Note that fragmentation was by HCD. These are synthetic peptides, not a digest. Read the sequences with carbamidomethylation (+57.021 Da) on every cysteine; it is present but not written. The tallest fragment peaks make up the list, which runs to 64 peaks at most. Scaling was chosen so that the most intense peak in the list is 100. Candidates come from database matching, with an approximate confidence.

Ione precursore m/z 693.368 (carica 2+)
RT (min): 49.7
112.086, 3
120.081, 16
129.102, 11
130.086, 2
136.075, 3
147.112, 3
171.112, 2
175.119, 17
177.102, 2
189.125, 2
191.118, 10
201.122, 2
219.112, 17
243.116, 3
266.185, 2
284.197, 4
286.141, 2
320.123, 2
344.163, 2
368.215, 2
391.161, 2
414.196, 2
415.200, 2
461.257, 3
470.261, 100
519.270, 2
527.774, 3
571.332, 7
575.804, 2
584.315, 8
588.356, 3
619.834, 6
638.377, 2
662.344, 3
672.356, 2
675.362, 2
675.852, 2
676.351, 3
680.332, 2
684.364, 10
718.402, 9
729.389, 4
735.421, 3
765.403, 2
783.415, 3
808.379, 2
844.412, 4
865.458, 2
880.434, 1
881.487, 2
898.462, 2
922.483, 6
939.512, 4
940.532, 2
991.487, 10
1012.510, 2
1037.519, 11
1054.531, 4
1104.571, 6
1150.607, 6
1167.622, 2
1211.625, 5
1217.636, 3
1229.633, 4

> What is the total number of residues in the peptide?
12 residues.

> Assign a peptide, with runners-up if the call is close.
1) FALDGFFGSLRR (secure)

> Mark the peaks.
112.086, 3 immonium R-NH3
120.081, 16 immonium F
129.102, 11 none
130.086, 2 none
136.075, 3 none
147.112, 3 none
171.112, 2 none
175.119, 17 y_1
177.102, 2 none
189.125, 2 none
191.118, 10 a_2
201.122, 2 internal SL
219.112, 17 b_2
243.116, 3 none
266.185, 2 none
284.197, 4 none
286.141, 2 internal LDG
320.123, 2 internal DGF
344.163, 2 none
368.215, 2 y_6²⁺
391.161, 2 none
414.196, 2 none
415.200, 2 none
461.257, 3 y_8-H2O²⁺
470.261, 100 y_8²⁺
519.270, 2 none
527.774, 3 y_9²⁺
571.332, 7 y_5-NH3
575.804, 2 y_10-NH3²⁺
584.315, 8 y_10²⁺
588.356, 3 y_5
619.834, 6 y_11²⁺
638.377, 2 none
662.344, 3 none
672.356, 2 none
675.362, 2 none
675.852, 2 none
676.351, 3 none
680.332, 2 none
684.364, 10 precursor-H2O²⁺
718.402, 9 y_6-NH3
729.389, 4 none
735.421, 3 y_6
765.403, 2 none
783.415, 3 none
808.379, 2 none
844.412, 4 none
865.458, 2 y_7-NH3
880.434, 1 none
881.487, 2 none
898.462, 2 none
922.483, 6 y_8-NH3
939.512, 4 y_8
940.532, 2 none
991.487, 10 none
1012.510, 2 none
1037.519, 11 none
1054.531, 4 y_9
1104.571, 6 none
1150.607, 6 y_10-NH3
1167.622, 2 y_10
1211.625, 5 b_11
1217.636, 3 none
1229.633, 4 none

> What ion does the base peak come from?
Identity of m/z 470.261: y_8²⁺ - the last 8 residues (GFFGSLRR), charge 2+.

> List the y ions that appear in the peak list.
y1, y5, y6, y8, y9, y10 and y11.

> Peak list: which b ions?
b2 and b11.